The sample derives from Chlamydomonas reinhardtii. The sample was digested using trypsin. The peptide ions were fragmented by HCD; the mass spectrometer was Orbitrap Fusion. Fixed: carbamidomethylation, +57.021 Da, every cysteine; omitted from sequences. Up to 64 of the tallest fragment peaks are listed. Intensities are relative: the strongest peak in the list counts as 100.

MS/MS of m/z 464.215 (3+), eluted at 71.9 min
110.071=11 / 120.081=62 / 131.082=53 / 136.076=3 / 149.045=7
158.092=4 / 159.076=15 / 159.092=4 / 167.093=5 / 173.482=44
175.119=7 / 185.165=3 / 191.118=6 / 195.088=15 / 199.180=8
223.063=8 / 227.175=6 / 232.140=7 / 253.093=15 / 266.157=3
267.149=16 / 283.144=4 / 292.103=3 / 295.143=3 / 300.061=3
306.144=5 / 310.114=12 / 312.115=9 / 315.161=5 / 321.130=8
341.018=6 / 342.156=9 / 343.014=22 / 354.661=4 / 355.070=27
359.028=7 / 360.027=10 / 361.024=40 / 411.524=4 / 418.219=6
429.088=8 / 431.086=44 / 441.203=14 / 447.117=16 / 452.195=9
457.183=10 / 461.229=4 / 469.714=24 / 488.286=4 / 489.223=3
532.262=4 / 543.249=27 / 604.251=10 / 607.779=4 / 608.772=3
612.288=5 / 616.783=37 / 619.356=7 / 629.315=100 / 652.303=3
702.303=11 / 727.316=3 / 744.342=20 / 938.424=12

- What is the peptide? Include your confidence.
  1. SAFFGHDPNWGR: 99%

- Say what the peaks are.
    175.119 y1 +R
  232.140 y2 +G
  418.219 y3 +W
  532.262 y4 +N
  629.315 y5 +P
  315.161 y5 2+
  744.342 y6 +D
  441.203 y7 2+ +H
  938.424 y8 +G
  469.714 y8 2+
  543.249 y9 2+ +F
  616.783 y10 2+ +F
  411.524 y10 3+
  652.303 y11 2+ +A
  159.076 b2 +SA
  306.144 b3 +F
  158.092 y1-NH3
  612.288 y5-NH3
  727.316 y6-NH3
  607.779 y10-H2O 2+
  131.082 a2
  167.093 internal GH-CO
  195.088 internal GH
  253.093 internal HD
  267.149 internal FF-CO
  295.143 internal FF
  310.114 internal GHD
  342.156 internal FGH
  457.183 internal FGHD
  489.223 internal FFGH
  110.071 immonium H
  120.081 immonium F
  159.092 immonium W